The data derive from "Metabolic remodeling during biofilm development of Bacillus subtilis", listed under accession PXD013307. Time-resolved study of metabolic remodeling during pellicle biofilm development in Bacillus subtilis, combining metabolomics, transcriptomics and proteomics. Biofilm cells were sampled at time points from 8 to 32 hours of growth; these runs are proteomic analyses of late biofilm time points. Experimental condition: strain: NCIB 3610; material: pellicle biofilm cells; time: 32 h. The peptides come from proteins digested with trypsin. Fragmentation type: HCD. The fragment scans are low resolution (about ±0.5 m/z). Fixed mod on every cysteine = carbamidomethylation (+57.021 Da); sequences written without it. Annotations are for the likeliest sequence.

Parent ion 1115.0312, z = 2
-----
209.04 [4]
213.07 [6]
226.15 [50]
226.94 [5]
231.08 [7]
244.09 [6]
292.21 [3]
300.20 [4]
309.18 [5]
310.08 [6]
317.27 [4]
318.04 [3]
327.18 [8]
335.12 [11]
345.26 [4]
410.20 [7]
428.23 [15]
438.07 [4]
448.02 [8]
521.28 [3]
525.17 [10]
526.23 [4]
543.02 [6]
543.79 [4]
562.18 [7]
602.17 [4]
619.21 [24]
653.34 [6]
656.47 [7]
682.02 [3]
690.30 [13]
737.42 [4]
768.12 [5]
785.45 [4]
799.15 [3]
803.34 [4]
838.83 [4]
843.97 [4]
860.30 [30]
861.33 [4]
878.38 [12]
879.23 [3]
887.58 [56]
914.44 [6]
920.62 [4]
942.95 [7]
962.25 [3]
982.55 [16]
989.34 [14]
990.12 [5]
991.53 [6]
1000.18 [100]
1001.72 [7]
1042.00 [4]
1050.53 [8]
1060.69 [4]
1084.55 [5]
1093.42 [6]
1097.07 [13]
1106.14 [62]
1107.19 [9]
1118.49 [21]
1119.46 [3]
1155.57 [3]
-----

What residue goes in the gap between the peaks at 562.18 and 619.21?
For a gap of 57.03, the match is glycine (G), with residue mass 57.02.

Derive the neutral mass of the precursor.
The expression (m/z − 1.00728) × 2 evaluates to 2228.048 Da.

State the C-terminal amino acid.
R (arginine).

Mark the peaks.
213.07 = b(2)-H2O; 231.08 = b(2); 300.20 = a(3); 310.08 = b(3)-H2O; 335.12 = y(2); 428.23 = a(4); 438.07 = b(4)-H2O; 448.02 = y(3); 525.17 = a(5); 562.18 = y(4); 602.17 = y(5)-NH3; 619.21 = y(5); 690.30 = y(6); 803.34 = y(7); 838.83 = y(15)^2; 860.30 = y(8); 861.33 = y(8) M+1; 878.38 = y(16)-H2O^2; 887.58 = y(16)^2; 989.34 = y(9); 1000.18 = y(18)^2; 1050.53 = y(19)^2; 1093.42 = b(10)-H2O; 1106.14 = precursor-H2O^2; 1118.49 = y(10); 1119.46 = y(10) M+1

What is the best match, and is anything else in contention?
ETPQPSDKDIEEGLAGNLCR
P(correct): 98%

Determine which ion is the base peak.
m/z 1000.18 is y(18)^2: the last 18 residues (PQPSDKDIEEGLAGNLCR), charge 2+.